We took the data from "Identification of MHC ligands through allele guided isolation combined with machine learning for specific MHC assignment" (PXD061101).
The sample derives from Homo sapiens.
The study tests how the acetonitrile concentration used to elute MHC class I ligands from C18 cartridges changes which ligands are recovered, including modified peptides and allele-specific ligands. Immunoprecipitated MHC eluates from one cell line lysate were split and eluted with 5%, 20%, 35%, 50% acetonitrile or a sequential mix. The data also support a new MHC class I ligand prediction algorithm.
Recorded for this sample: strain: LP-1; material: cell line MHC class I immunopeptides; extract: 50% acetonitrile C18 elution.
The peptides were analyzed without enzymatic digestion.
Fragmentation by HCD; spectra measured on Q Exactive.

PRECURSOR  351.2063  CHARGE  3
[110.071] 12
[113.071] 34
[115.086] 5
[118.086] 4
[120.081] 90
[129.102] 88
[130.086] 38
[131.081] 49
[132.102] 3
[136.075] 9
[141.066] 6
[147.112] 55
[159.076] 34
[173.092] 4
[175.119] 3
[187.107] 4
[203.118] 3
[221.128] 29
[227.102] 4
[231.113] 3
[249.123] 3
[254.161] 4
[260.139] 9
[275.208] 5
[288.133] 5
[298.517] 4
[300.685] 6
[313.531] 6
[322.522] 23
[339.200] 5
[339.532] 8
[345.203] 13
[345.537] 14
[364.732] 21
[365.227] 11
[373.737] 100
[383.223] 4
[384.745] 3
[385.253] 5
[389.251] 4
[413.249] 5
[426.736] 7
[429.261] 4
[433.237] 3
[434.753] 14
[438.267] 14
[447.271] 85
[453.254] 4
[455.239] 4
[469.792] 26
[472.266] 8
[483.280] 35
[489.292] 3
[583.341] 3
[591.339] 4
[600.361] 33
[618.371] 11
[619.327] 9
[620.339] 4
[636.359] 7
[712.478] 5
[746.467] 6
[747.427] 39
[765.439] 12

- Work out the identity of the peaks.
  120.081 [immonium F], 129.102 [y(1)-18], 130.086 [y(1)-17], 131.081 [a(2)], 141.066 [b(2)-18], 147.112 [y(1)], 159.076 [b(2)], 221.128 [int(TF-28)], 231.113 [int(TF-18)], 249.123 [int(TF)], 254.161 [int(PR)], 275.208 [y(2)], 288.133 [b(3)-18], 298.517 [y(7)^3+], 345.203 [precursor-18^3+], 345.537 [precursor-18^3+ isotope], 365.227 [y(6)-17^2+], 373.737 [y(6)^2+], 447.271 [y(7)^2+], 453.254 [b(8)^2+], 472.266 [int(FPRA)], 600.361 [int(PRAFK)], 746.467 [y(6)]

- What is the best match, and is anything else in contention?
  GTFPRAFKK
Estimated probability: 0.95